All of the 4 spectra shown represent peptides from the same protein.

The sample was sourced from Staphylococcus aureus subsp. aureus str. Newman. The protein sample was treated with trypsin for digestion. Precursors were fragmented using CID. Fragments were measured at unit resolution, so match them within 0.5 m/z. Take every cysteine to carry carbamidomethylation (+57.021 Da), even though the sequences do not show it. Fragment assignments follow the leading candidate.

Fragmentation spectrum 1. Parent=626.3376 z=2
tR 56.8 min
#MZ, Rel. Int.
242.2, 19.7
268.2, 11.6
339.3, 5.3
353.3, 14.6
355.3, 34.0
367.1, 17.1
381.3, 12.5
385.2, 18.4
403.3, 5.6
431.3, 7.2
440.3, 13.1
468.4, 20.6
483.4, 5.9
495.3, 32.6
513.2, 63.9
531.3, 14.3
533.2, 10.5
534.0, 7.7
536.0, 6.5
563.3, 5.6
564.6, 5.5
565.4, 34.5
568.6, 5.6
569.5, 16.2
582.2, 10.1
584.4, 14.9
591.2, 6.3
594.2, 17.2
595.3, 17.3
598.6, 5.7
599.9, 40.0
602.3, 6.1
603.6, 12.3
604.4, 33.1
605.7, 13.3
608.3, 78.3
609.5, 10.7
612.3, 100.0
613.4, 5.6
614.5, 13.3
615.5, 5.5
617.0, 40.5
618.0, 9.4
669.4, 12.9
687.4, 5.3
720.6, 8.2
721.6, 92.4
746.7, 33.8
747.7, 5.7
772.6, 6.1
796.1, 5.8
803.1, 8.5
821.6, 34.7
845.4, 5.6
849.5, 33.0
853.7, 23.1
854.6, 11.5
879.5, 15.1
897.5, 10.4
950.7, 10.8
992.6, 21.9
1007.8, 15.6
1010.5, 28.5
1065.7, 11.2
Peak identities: 242.2 -> y(2), 355.3 -> y(3), 468.4 -> y(4), 565.4 -> y(5), 721.6 -> y(7), 849.5 -> y(8), 950.7 -> y(9), 1007.8 -> y(10), 403.3 -> b(4), 531.3 -> b(5), 687.4 -> b(7), 897.5 -> b(9), 1010.5 -> b(10), 385.2 -> b(4)-H2O, 513.2 -> b(5)-H2O, 612.3 -> b(6)-H2O, 669.4 -> b(7)-H2O, 879.5 -> b(9)-H2O, 992.6 -> b(10)-H2O, 602.3 -> a(6), 617.0 -> precursor-H2O++
First choice: EDGTQVGPIISK[Label:13C(6)15N(2)]
Confidence: confident

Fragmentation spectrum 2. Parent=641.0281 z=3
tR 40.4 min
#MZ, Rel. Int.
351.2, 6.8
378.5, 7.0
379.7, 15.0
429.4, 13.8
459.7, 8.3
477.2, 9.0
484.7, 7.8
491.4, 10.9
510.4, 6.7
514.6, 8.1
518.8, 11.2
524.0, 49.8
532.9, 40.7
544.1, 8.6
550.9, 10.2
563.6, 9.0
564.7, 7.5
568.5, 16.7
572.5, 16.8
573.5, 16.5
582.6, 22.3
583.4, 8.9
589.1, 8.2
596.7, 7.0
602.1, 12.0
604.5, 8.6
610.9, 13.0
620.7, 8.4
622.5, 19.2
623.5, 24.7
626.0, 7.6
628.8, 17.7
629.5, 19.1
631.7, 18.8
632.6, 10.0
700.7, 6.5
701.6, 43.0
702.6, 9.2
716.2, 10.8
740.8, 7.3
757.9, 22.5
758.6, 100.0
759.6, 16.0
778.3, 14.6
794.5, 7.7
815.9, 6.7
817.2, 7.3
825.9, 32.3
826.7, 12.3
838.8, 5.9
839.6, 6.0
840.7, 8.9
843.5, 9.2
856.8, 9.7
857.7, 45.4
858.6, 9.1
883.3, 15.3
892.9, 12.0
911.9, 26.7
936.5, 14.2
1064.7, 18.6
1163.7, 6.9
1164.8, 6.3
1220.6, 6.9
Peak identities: 378.5 -> y(3), 491.4 -> y(4), 604.5 -> y(5), 701.6 -> y(6), 758.6 -> y(7), 857.7 -> y(8), 429.4 -> y(8)++, 544.1 -> y(10)++, 572.5 -> y(11)++, 825.9 -> y(15)++, 883.3 -> y(16)++, 911.9 -> y(17)++, 936.5 -> b(9), 1064.7 -> b(10), 532.9 -> b(10)++, 1163.7 -> b(11), 582.6 -> b(11)++, 1220.6 -> b(12), 610.9 -> b(12)++, 716.2 -> b(14)++, 839.6 -> y(8)-H2O, 840.7 -> y(8)-NH3, 563.6 -> y(11)-H2O++, 817.2 -> y(15)-H2O++, 351.2 -> b(4)-NH3, 524.0 -> b(10)-H2O++, 702.6 -> y(6) iso1, 759.6 -> y(7) iso1, 858.6 -> y(8) iso1, 1164.8 -> b(11) iso1
First choice: VGNPR[Label:13C(6)15N(4)]EDGTQVGPIISK[Label:13C(6)15N(2)]K[Label:13C(6)15N(2)]
Confidence: confident

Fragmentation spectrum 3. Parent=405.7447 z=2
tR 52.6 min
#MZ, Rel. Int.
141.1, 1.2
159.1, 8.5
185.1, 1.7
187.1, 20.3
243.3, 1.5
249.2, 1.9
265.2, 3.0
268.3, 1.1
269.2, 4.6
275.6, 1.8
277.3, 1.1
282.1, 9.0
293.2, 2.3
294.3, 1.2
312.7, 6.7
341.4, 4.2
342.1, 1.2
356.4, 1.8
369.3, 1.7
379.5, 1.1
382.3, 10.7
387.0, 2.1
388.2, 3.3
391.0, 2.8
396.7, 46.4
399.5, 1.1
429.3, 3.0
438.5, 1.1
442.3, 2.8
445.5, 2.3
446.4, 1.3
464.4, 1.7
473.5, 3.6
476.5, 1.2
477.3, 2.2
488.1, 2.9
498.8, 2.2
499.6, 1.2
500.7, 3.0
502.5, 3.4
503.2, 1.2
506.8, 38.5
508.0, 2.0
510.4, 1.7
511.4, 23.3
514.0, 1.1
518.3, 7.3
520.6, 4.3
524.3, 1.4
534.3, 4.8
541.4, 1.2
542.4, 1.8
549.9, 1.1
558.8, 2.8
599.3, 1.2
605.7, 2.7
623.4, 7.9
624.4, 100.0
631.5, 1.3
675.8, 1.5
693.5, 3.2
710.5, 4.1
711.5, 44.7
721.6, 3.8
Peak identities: 269.2 -> y(3), 382.3 -> y(4), 511.4 -> y(5), 624.4 -> y(6), 312.7 -> y(6)++, 711.5 -> y(7), 187.1 -> b(2), 429.3 -> b(4), 693.5 -> y(7)-H2O, 282.1 -> b(3)-H2O, 159.1 -> a(2), 396.7 -> precursor-H2O++
First choice: VSLELGGK[Label:13C(6)15N(2)]
Confidence: confident

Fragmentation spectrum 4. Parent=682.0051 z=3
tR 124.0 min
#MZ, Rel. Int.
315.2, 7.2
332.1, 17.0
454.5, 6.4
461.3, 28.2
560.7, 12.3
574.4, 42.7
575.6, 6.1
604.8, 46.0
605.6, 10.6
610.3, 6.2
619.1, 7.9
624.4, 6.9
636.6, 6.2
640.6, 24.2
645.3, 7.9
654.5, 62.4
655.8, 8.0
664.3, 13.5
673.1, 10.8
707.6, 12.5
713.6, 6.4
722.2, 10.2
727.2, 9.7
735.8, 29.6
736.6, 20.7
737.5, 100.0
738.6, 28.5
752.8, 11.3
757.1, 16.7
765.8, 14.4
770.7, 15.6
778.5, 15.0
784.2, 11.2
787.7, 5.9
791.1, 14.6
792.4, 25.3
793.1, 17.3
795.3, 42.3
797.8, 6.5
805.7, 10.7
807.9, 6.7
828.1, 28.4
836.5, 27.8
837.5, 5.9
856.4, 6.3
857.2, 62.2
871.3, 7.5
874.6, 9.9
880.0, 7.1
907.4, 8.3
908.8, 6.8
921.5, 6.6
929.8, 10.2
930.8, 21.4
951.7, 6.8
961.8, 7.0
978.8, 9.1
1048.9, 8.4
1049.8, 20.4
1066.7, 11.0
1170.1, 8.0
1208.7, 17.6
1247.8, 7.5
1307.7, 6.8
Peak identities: 332.1 -> y(2), 461.3 -> y(3), 574.4 -> y(4), 737.5 -> y(5), 1066.7 -> y(8), 880.0 -> y(15)++, 929.8 -> y(16)++, 707.6 -> b(7), 907.4 -> b(9), 454.5 -> b(9)++, 1307.7 -> b(13), 654.5 -> b(13)++, 735.8 -> b(14)++, 792.4 -> b(15)++, 857.2 -> b(16)++, 930.8 -> b(17)++, 315.2 -> y(2)-NH3, 604.8 -> y(10)++ or b(12)++, 836.5 -> y(6) or b(8), 1208.7 -> y(10) or b(12), 575.6 -> y(4) iso1, 738.6 -> y(5) iso1
First choice: ADVDK[Label:13C(6)15N(2)]AVEAADDVYLEFR[Label:13C(6)15N(4)]
Confidence: confident

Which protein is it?
Putative aldehyde dehydrogenase (SAV2122, Q99SD6).

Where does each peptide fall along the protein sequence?
ADVDKAVEAADDVYLEFR (42-59), VSLELGGK (242-249), VGNPREDGTQVGPIISKK (308-325), EDGTQVGPIISK (313-324).

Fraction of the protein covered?
Of the 475 residues in the protein, the peptides cover 44, or 9%.